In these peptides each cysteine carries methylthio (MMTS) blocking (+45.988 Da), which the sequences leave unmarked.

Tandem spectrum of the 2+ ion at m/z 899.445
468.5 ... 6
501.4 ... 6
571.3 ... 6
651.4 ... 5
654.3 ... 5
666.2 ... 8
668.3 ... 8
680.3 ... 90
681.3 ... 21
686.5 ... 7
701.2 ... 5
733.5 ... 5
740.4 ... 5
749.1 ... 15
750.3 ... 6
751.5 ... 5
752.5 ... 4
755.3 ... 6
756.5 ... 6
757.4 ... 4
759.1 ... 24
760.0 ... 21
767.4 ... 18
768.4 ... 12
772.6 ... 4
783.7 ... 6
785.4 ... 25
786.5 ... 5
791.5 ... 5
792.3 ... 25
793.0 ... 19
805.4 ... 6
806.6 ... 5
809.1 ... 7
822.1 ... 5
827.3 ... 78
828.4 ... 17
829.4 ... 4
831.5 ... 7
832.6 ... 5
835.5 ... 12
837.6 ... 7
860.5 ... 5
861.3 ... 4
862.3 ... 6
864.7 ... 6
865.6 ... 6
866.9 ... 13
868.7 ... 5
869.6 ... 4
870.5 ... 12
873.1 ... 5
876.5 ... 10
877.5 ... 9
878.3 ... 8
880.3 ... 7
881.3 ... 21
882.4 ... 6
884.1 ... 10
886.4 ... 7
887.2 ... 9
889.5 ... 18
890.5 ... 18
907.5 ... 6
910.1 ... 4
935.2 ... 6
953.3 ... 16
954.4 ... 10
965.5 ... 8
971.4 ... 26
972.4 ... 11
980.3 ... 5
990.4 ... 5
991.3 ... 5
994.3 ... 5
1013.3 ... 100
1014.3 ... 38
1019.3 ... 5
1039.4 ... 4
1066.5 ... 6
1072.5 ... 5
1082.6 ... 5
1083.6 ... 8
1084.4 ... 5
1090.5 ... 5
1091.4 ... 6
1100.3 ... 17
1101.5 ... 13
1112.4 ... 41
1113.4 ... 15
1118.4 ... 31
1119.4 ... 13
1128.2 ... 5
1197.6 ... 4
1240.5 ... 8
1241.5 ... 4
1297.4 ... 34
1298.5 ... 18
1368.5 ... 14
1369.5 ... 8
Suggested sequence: TLSQAGQVWFPDSAYK (high)
Calculated monoisotopic mass: 1796.8733 Da
Peak assignments:
  680.3 y6
  827.3 y7 +F
  1013.3 y8 +W
  1112.4 y9 +V
  1240.5 y10 +Q
  1297.4 y11 +G
  1368.5 y12 +A
  792.3 y14²⁺ +SQ
  785.4 b8
  971.4 b9 +W
  1118.4 b10 +F
  953.3 b9-H2O
  1090.5 a10
  890.5 parent-H2O²⁺
  681.3 y6+i
  786.5 b8+i
  828.4 y7+i
  954.4 b9-H2O+i
  972.4 b9+i
  1014.3 y8+i
  1113.4 y9+i
  1119.4 b10+i
  1241.5 y10+i
  1298.5 y11+i
  1369.5 y12+i

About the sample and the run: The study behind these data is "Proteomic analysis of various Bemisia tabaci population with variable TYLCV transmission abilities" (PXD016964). Sampled organism(s): Bemisia tabaci. Recorded for this sample: material: whole adult insects; medium: cotton seedlings. Digested with trypsin. Acquisition was done on LTQ Orbitrap Velos. The fragment scans are low resolution (about ±0.5 m/z).